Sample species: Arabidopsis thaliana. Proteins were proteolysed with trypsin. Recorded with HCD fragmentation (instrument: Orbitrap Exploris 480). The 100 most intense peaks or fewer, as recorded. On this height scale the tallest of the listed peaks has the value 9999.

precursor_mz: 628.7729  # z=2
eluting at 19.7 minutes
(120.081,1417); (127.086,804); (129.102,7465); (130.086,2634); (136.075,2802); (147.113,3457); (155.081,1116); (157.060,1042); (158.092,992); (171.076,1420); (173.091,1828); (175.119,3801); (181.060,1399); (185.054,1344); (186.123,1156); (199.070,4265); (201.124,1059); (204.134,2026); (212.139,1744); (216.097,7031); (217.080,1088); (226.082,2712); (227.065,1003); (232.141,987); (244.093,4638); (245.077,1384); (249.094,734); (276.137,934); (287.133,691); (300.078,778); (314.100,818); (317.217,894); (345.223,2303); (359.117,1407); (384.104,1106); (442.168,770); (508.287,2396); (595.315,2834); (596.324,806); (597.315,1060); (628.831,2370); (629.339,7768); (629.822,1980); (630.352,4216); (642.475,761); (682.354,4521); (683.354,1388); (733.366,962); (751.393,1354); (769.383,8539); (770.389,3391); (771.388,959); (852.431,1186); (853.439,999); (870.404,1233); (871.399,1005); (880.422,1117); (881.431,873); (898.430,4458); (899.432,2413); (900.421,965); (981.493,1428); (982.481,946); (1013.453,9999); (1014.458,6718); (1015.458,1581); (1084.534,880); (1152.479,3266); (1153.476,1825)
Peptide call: NEDESSSYGLR
Confidence: firm, 99%
Mods: none; Chemical formula: C50H77N15O23; Mass error: -0.3 ppm; Explained intensity: 54%; Bond coverage: 8 of 10; Observed mass: 1255.531 Da
Ion assignments: y1 175.119; y3 345.223; y4 508.287; y5 595.315; y6 682.354; y7 769.383; y8 898.430; y9 1013.453; b2 244.093; b3 359.117; y1-NH3 158.092; y8-H2O 880.422; b2-H2O 226.082; b2-NH3 227.065; a2 216.097; internal-ES-H2O 199.070; internal-ES 217.080; internal-ED 245.077; immonium Y 136.075; y6+i 683.354; y7+i 770.389; y7+2i 771.388; y8-H2O+i 881.431; y8+i 899.432; y9+i 1014.458; y9+2i 1015.458